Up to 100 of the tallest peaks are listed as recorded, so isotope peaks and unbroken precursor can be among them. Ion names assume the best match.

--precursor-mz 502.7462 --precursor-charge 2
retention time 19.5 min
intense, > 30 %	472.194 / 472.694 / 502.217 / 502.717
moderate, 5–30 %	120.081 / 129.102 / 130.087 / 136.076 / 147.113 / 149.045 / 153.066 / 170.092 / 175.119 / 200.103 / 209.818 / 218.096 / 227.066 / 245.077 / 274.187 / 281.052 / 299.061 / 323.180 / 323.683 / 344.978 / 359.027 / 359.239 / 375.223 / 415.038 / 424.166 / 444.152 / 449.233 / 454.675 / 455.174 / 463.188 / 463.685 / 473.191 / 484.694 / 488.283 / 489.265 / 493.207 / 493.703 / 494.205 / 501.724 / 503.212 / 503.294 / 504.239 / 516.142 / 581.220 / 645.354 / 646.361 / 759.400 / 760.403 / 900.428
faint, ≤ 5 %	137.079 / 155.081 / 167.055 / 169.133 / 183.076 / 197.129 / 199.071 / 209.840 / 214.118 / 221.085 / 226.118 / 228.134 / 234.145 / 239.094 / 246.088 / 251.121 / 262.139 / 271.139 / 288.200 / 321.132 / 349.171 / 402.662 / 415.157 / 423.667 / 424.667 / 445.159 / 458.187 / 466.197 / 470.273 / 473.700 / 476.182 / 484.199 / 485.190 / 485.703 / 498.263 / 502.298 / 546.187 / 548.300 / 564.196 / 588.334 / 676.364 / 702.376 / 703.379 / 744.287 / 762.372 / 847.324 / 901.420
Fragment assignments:
147.113: y1
262.139: y2
375.223: y3
489.265: y4
588.334: y5
702.376: y6
759.400: y7
246.088: b2
129.102: y1-H2O
130.087: y1-NH3
218.096: a2
760.403: y7 iso1
Match: NMGNVNLDK [90%]
Modifications: none | Molecular formula: C40H69N13O15S | Monoisotopic mass: 1003.4757 Da | Precursor mass error: +2.2 ppm | Bonds covered: 7 of 8 | Precursor neutral mass: 1003.478 Da | Stretches of unproven order: N1-M2

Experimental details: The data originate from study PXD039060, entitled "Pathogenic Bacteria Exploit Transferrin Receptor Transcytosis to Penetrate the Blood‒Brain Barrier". The specimen is from Homo sapiens. Sample details: strain: HBMEC (human brain microvascular endothelial cells). Enzyme: trypsin. Instrument: Q Exactive HF, HCD.